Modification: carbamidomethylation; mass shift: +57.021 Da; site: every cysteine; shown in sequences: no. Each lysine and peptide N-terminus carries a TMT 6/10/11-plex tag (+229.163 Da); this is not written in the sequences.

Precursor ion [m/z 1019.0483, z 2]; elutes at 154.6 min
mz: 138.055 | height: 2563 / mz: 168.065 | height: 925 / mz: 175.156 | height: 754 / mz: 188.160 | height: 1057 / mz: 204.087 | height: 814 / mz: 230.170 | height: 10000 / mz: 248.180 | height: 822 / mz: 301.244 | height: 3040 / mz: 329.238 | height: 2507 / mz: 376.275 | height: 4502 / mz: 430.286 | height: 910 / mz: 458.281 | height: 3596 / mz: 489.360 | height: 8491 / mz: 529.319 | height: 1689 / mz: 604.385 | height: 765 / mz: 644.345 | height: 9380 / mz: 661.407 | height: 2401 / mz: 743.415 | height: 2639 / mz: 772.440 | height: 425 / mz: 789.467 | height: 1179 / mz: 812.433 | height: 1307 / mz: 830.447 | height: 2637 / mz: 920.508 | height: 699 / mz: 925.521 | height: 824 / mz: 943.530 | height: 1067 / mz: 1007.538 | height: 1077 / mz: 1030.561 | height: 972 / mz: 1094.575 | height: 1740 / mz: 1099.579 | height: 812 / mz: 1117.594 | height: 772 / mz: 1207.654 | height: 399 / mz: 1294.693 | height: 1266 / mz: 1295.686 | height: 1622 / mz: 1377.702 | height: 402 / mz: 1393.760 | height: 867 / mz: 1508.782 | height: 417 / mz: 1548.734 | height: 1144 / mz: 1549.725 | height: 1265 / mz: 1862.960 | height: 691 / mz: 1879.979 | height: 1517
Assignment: VEADVSLSSMQGDLK - 99%
Modifications: only the fixed ones; Theoretical neutral mass: 2036.0866 Da; Error: -2.2 ppm; Share of listed intensity explained: 88%; Source protein: Protein AHNAK2 (AHNAK2, Q8IVF2); Order taken from the database: none
Annotation: 230.170 = tag ion; 301.244 = a1; 329.238 = b1; 376.275 = y1; 430.286 = a2; 458.281 = b2; 489.360 = y2; 529.319 = b3; 604.385 = y3; 644.345 = b4; 661.407 = y4; 743.415 = b5; 772.440 = y5-NH3; 789.467 = y5; 812.433 = b6-H2O; 830.447 = b6; 920.508 = y6; 925.521 = b7-H2O; 943.530 = b7; 1007.538 = y7; 1030.561 = b8; 1094.575 = y8; 1099.579 = b9-H2O; 1117.594 = b9; 1207.654 = y9; 1294.693 = y10; 1295.686 = y10 iso1; 1393.760 = y11; 1508.782 = y12; 1548.734 = b13; 1549.725 = b13 iso1

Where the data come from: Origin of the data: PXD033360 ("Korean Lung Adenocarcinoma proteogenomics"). This one is from Homo sapiens. Conditions of this sample: material: lung tissue; clinical group: never-smoker lung adenocarcinoma without EGFR or ALK alteration; extract: tryptic peptides, high-pH reversed-phase fraction, global proteome; fraction: 8. The proteins had been digested by trypsin. Instrument used: Q Exactive. Fragmentation used: HCD.